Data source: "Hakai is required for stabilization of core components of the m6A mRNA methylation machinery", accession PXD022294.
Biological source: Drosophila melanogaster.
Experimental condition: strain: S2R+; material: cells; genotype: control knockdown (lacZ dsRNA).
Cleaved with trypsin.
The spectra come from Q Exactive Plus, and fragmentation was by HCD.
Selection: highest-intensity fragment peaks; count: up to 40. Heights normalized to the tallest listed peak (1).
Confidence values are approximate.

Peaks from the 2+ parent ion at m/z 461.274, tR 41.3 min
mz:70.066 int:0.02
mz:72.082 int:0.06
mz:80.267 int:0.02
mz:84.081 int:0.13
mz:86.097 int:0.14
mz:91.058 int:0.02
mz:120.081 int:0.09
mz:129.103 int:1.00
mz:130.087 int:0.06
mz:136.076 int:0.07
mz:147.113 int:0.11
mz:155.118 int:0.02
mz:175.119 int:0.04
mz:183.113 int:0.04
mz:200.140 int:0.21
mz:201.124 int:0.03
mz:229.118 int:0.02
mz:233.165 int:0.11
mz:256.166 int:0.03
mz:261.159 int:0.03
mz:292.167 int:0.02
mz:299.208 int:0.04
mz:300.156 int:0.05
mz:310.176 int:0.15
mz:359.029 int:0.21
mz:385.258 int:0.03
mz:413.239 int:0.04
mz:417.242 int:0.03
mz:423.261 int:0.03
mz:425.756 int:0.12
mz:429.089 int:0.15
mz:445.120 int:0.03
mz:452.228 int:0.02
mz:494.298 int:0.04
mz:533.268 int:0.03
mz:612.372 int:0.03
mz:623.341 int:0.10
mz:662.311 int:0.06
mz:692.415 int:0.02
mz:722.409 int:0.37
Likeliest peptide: AKVEAIYK [0.99]
Mods: none
Chemical formula: C43H72N10O12
Calculated mass: 920.5331 Da
Matched intensity: 76%
Cleavages seen: 7 of 7
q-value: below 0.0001
From protein: Drosophila dodeca-satellite protein 1 (Dp1, Q9U982)
Location: 300-307
Measured neutral mass: 920.533 Da
Assigned peaks: 147.113 -> y1, 310.176 -> y2, 423.261 -> y3, 494.298 -> y4, 623.341 -> y5, 722.409 -> y6, 425.756 -> y7++, 200.140 -> b2, 299.208 -> b3, 612.372 -> b6, 129.103 -> y1-H2O, 130.087 -> y1-NH3, 292.167 -> y2-H2O, 417.242 -> y7-NH3++, 183.113 -> b2-NH3, 201.124 -> internal-VE-CO, 229.118 -> internal-VE, 300.156 -> internal-VEA, 413.239 -> internal-VEAI, 72.082 -> Imm-V, 84.081 -> Imm-K-NH3, 86.097 -> Imm-L/I, 136.076 -> Imm-Y